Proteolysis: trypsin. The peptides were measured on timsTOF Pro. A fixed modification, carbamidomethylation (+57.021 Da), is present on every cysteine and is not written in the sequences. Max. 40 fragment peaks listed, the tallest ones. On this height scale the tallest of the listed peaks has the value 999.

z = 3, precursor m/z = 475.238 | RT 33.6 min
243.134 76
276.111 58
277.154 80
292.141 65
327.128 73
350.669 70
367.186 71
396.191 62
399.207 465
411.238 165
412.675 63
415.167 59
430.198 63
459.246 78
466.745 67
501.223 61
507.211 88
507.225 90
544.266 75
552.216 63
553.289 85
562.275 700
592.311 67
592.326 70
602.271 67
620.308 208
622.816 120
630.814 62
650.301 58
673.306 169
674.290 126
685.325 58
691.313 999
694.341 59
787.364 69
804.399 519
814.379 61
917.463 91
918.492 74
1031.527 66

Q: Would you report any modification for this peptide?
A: No modifications to list.

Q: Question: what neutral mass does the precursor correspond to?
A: The expression (m/z − 1.00728) × 3 evaluates to 1422.692 Da.

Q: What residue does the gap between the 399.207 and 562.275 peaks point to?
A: The interval measures 163.068 and matches tyrosine (Y), residue mass 163.063.

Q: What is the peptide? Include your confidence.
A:
1. YQTNLLEYSHR (confidence 99%)

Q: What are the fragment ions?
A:
* 691.313 = y5
* 562.275 = y4
* 804.399 = y6
* 399.207 = y3
* 620.308 = b5
* 673.306 = y5-H2O
* 674.290 = y5-NH3
* 507.225 = b4
* 459.246 = y7++
* 243.134 = internal LE
* 544.266 = y4-H2O
* 787.364 = y6-NH3
* 592.311 = a5
* 1031.527 = y8
* 630.814 = y10++